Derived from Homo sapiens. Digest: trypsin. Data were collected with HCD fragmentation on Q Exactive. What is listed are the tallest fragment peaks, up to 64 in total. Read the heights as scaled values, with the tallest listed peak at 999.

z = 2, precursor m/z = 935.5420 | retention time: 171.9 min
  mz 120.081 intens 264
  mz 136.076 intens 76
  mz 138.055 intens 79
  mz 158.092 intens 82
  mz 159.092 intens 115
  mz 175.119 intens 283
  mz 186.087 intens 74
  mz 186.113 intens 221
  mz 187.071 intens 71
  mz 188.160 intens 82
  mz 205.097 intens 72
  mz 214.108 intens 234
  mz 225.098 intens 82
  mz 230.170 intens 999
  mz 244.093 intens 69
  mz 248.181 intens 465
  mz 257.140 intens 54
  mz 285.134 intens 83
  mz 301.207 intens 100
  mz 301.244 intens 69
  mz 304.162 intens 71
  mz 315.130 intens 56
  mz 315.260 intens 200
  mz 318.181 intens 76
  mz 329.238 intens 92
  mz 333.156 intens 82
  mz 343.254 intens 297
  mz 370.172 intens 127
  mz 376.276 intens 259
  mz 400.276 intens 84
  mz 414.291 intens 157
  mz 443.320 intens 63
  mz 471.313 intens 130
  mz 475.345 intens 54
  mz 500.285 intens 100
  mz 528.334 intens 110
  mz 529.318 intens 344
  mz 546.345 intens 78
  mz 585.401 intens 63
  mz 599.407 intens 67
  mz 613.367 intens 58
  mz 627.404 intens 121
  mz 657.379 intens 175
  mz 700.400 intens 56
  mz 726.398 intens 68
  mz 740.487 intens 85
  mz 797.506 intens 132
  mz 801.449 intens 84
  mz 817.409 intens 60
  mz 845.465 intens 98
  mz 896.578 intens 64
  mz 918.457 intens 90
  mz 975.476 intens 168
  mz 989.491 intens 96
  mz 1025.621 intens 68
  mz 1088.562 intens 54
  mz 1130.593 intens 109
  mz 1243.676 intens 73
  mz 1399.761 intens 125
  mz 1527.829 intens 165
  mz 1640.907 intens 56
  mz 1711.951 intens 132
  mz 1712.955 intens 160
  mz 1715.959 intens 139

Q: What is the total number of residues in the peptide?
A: The peptide has 16 residues.

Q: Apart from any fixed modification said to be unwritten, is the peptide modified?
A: Yes, namely a TMT 6/10/11-plex tag on the N-terminus.

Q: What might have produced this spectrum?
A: (+229.16)-IGAGVIGVELGSVWQR (99%)

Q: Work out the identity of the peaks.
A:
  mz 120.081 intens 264 [?]
  mz 136.076 intens 76 [?]
  mz 138.055 intens 79 [?]
  mz 158.092 intens 82 [y1-NH3]
  mz 159.092 intens 115 [imm W]
  mz 175.119 intens 283 [y1]
  mz 186.087 intens 74 [internal GAG]
  mz 186.113 intens 221 [?]
  mz 187.071 intens 71 [?]
  mz 188.160 intens 82 [?]
  mz 205.097 intens 72 [?]
  mz 214.108 intens 234 [?]
  mz 225.098 intens 82 [?]
  mz 230.170 intens 999 [whole tag]
  mz 244.093 intens 69 [?]
  mz 248.181 intens 465 [?]
  mz 257.140 intens 54 [?]
  mz 285.134 intens 83 [?]
  mz 301.207 intens 100 [?]
  mz 301.244 intens 69 [?]
  mz 304.162 intens 71 [?]
  mz 315.130 intens 56 [?]
  mz 315.260 intens 200 [a1]
  mz 318.181 intens 76 [?]
  mz 329.238 intens 92 [?]
  mz 333.156 intens 82 [?]
  mz 343.254 intens 297 [b1]
  mz 370.172 intens 127 [?]
  mz 376.276 intens 259 [?]
  mz 400.276 intens 84 [b2]
  mz 414.291 intens 157 [?]
  mz 443.320 intens 63 [a3]
  mz 471.313 intens 130 [b3]
  mz 475.345 intens 54 [?]
  mz 500.285 intens 100 [?]
  mz 528.334 intens 110 [b4]
  mz 529.318 intens 344 [?]
  mz 546.345 intens 78 [?]
  mz 585.401 intens 63 [?]
  mz 599.407 intens 67 [a5]
  mz 613.367 intens 58 [?]
  mz 627.404 intens 121 [b5]
  mz 657.379 intens 175 [?]
  mz 700.400 intens 56 [?]
  mz 726.398 intens 68 [?]
  mz 740.487 intens 85 [b6]
  mz 797.506 intens 132 [b7]
  mz 801.449 intens 84 [?]
  mz 817.409 intens 60 [?]
  mz 845.465 intens 98 [y7]
  mz 896.578 intens 64 [b8]
  mz 918.457 intens 90 [?]
  mz 975.476 intens 168 [?]
  mz 989.491 intens 96 [?]
  mz 1025.621 intens 68 [b9]
  mz 1088.562 intens 54 [?]
  mz 1130.593 intens 109 [y10]
  mz 1243.676 intens 73 [y11]
  mz 1399.761 intens 125 [y13]
  mz 1527.829 intens 165 [y15]
  mz 1640.907 intens 56 [?]
  mz 1711.951 intens 132 [?]
  mz 1712.955 intens 160 [?]
  mz 1715.959 intens 139 [?]

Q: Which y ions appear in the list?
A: y1, y7, y10, y11, y13 and y15.

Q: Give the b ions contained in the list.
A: b1, b2, b3, b4, b5, b6, b7, b8 and b9.